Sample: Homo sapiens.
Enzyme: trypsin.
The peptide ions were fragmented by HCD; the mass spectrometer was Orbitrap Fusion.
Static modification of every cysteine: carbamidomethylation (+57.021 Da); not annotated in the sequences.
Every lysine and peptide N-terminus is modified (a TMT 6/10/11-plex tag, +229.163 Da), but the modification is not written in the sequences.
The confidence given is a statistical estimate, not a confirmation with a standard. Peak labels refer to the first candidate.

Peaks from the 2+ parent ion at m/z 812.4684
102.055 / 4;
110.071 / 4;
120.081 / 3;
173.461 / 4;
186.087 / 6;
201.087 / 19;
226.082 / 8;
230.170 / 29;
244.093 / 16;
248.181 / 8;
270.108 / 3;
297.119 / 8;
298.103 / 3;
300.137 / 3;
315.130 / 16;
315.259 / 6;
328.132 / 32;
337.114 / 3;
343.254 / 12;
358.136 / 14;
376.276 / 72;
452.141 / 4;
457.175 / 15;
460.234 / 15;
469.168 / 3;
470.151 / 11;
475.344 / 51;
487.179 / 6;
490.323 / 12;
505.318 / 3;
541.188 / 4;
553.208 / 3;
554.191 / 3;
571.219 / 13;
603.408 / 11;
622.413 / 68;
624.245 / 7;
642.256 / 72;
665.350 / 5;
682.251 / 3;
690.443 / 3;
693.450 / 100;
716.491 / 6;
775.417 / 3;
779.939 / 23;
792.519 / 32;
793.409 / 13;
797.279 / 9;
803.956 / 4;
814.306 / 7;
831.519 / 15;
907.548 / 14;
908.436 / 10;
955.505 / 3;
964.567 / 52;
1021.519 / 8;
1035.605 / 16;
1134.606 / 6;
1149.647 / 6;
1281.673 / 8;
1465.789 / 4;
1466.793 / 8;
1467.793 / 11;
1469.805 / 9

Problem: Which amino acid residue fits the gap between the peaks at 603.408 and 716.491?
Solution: The gap amounts to 113.083; the matching residue is leucine or isoleucine (L/I) at residue mass 113.084.

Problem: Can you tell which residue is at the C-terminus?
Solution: K, that is, lysine.

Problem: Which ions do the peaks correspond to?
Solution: 376.276 y(1), 505.318 y(2), 665.350 y(3), 793.409 y(4), 908.436 y(5), 1021.519 y(6), 1134.606 y(7), 1281.673 y(8), 343.254 b(1), 490.323 b(2), 603.408 b(3), 716.491 b(4), 831.519 b(5), 315.259 a(1), 803.956 p-NH3++, 102.055 immonium E, 120.081 immonium F, 230.170 whole tag

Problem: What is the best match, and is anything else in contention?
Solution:
- LFLLDQCEK 90%

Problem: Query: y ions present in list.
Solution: y1, y2, y3, y4, y5, y6, y7 and y8.

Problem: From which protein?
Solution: Coiled-coil domain-containing protein 81 (CCDC81, Q6ZN84), residues 611 to 619.

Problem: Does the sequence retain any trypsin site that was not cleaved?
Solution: None.

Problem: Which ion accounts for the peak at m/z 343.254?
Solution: You are looking at b(1) at m/z 343.254, which corresponds to the first residue (L), charge 1+.